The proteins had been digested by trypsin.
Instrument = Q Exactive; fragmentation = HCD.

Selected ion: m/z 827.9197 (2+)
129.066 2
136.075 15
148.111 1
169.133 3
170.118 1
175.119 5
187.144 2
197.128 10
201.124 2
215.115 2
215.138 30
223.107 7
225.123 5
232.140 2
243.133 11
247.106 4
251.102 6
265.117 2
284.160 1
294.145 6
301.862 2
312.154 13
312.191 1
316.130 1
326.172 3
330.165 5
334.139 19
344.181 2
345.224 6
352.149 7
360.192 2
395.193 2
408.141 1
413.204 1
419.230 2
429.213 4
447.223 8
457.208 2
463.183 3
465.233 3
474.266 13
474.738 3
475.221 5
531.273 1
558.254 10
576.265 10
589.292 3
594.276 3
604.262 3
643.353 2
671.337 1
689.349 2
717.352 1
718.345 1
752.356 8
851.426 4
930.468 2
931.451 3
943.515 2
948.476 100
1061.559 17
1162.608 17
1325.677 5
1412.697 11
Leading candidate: EISYTLPVYDELGR, probability 99%
PTMs: none | Calculated mass: 1653.8250 Da | Error: -0.1 ppm | Share of listed intensity explained: 86% | Cleavages seen: 12 of 13
Explained peaks: 948.476 is y8; 215.138 is a2; 334.139 is int(SYT-H2O); 1061.559 is y9; 1162.608 is y10; 136.075 is Y immonium; 474.266 is y4; 312.154 is b3-H2O; 1412.697 is y12; 243.133 is b2; 576.265 is b5-H2O; 197.128 is int(PV); 752.356 is y6; 352.149 is int(SYT); 223.107 is int(SY-CO); 251.102 is int(SY); 345.224 is y3; 1325.677 is y11; 475.221 is b4-H2O; 225.123 is b2-H2O; 330.165 is b3; 175.119 is y1; 851.426 is y7; 247.106 is int(YT-H2O); 589.292 is y5; 169.133 is int(PV-CO); 474.738 is y8++; 931.451 is y8-NH3; 604.262 is int(PVYDE); 594.276 is b5; 465.233 is int(ISYT); 360.192 is int(PVY); 689.349 is b6-H2O; 265.117 is int(YT); 930.468 is y8-H2O; 215.115 is y2-NH3; 201.124 is int(IS); 232.140 is y2; 408.141 is int(YDE); 312.191 is int(TLP)